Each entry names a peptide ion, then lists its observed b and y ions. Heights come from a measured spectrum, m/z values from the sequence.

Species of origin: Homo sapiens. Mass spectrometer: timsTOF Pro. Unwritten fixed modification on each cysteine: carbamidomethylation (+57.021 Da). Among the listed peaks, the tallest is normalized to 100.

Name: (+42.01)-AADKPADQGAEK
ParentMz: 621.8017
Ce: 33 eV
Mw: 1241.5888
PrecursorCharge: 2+
ms2:
- mz: 532.273
  h: 38
  annotation: "y5"
- mz: 647.299
  h: 32
  annotation: "y6"
- mz: 711.331
  h: 36
  annotation: "b7"
- mz: 718.337
  h: 44
  annotation: "y7"
- mz: 815.389
  h: 100
  annotation: "y8"
- mz: 1058.511
  h: 42
  annotation: "y10"
- mz: 1096.491
  h: 48
  annotation: "b11"
- mz: 1129.548
  h: 41
  annotation: "y11"

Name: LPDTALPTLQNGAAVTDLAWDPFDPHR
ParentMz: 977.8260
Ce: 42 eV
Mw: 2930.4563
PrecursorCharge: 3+
ms2:
- mz: 498.256
  h: 75
  annotation: "b5"
- mz: 535.246
  h: 100
  annotation: "y8^2"
- mz: 611.340
  h: 80
  annotation: "b6"
- mz: 768.379
  h: 78
  annotation: "y6"
- mz: 784.878
  h: 88
  annotation: "y13^2"
- mz: 884.426
  h: 60
  annotation: "y16^2"
- mz: 922.524
  h: 61
  annotation: "b9"
- mz: 1069.485
  h: 25
  annotation: "y8"
- mz: 1140.522
  h: 58
  annotation: "y9"
- mz: 1161.069
  h: 53
  annotation: "y21^2"
- mz: 1563.838
  h: 76
  annotation: "b16"

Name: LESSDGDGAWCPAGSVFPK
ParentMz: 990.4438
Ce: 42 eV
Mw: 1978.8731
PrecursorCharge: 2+
ms2:
- mz: 243.134
  h: 55
  annotation: "b2"
- mz: 391.234
  h: 100
  annotation: "y3"
- mz: 802.446
  h: 32
  annotation: "y8"
- mz: 832.332
  h: 10
  annotation: "b9"
- mz: 962.476
  h: 27
  annotation: "y9"
- mz: 1018.411
  h: 9
  annotation: "b10"
- mz: 1148.556
  h: 18
  annotation: "y10"

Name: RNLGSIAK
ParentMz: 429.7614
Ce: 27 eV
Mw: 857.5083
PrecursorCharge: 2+
ms2:
- mz: 218.150
  h: 32
  annotation: "y2"
- mz: 384.235
  h: 21
  annotation: "b3"
- mz: 418.266
  h: 25
  annotation: "y4"
- mz: 441.257
  h: 5
  annotation: "b4"
- mz: 475.287
  h: 28
  annotation: "y5"
- mz: 528.289
  h: 100
  annotation: "b5"
- mz: 641.373
  h: 47
  annotation: "b6"
- mz: 712.410
  h: 16
  annotation: "b7"

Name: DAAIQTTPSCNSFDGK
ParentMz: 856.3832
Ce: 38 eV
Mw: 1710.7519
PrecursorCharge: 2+
ms2:
- mz: 258.108
  h: 62
  annotation: "b3"
- mz: 499.251
  h: 100
  annotation: "b5"
- mz: 1011.420
  h: 76
  annotation: "y9"
- mz: 1112.468
  h: 94
  annotation: "y10"
- mz: 1341.574
  h: 65
  annotation: "y12"

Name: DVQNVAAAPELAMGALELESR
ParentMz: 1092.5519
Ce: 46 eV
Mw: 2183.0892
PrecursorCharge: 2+
ms2:
- mz: 457.204
  h: 100
  annotation: "b4"
- mz: 556.273
  h: 60
  annotation: "b5"
- mz: 627.310
  h: 78
  annotation: "b6"
- mz: 698.347
  h: 25
  annotation: "b7"
- mz: 769.384
  h: 69
  annotation: "b8"
- mz: 874.463
  h: 47
  annotation: "y8"
- mz: 1005.503
  h: 46
  annotation: "y9"
- mz: 1076.541
  h: 43
  annotation: "y10"
- mz: 1415.720
  h: 43
  annotation: "y13"
- mz: 1557.794
  h: 14
  annotation: "y15"

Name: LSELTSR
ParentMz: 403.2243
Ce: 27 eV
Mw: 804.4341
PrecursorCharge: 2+
ms2:
- mz: 330.166
  h: 13
  annotation: "b3"
- mz: 363.199
  h: 50
  annotation: "y3"
- mz: 476.283
  h: 86
  annotation: "y4"
- mz: 605.325
  h: 64
  annotation: "y5"
- mz: 692.357
  h: 100
  annotation: "y6"

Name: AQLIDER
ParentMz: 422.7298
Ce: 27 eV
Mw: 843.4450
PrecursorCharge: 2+
ms2:
- mz: 200.103
  h: 100
  annotation: "b2"
- mz: 304.162
  h: 79
  annotation: "y2"
- mz: 419.188
  h: 70
  annotation: "y3"
- mz: 532.273
  h: 100
  annotation: "y4"
- mz: 645.357
  h: 88
  annotation: "y5"
- mz: 670.341
  h: 68
  annotation: "b6"

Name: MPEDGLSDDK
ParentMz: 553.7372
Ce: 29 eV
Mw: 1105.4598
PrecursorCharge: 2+
ms2:
- mz: 262.140
  h: 16
  annotation: "y2"
- mz: 358.143
  h: 53
  annotation: "b3"
- mz: 464.199
  h: 47
  annotation: "y4"
- mz: 473.170
  h: 75
  annotation: "b4"
- mz: 577.283
  h: 36
  annotation: "y5"
- mz: 634.304
  h: 28
  annotation: "y6"
- mz: 643.276
  h: 36
  annotation: "b6"
- mz: 730.308
  h: 47
  annotation: "b7"
- mz: 749.331
  h: 66
  annotation: "y7"
- mz: 878.374
  h: 94
  annotation: "y8"
- mz: 975.427
  h: 100
  annotation: "y9"